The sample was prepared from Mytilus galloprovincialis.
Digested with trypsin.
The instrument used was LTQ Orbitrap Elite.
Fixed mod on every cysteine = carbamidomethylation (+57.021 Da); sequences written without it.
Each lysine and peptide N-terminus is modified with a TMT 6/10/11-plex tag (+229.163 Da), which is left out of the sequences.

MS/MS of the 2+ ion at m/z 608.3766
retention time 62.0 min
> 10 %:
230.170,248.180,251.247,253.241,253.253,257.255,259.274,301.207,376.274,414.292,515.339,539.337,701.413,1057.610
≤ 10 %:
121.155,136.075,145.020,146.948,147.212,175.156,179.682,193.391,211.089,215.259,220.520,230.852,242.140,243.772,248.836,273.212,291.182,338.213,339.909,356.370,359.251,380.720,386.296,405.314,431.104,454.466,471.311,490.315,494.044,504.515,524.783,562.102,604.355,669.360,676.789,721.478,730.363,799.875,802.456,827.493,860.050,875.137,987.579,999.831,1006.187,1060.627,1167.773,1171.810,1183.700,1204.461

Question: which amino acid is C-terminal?
Lysine (K)

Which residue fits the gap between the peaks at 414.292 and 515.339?
The gap amounts to 101.047; the matching residue is threonine (T) at residue mass 101.048.

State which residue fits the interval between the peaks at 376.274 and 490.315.
Observed 114.041, residue mass 114.043, matched to asparagine (N).

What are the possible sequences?
  ALTPNNK (99%)

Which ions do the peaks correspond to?
230.170 -> cleaved tag; 273.212 -> a1; 301.207 -> b1; 359.251 -> y1-NH3; 376.274 -> y1; 386.296 -> a2; 414.292 -> b2; 490.315 -> y2; 515.339 -> b3; 604.355 -> y3; 701.413 -> y4; 802.456 -> y5

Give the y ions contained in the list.
y1, y2, y3, y4 and y5.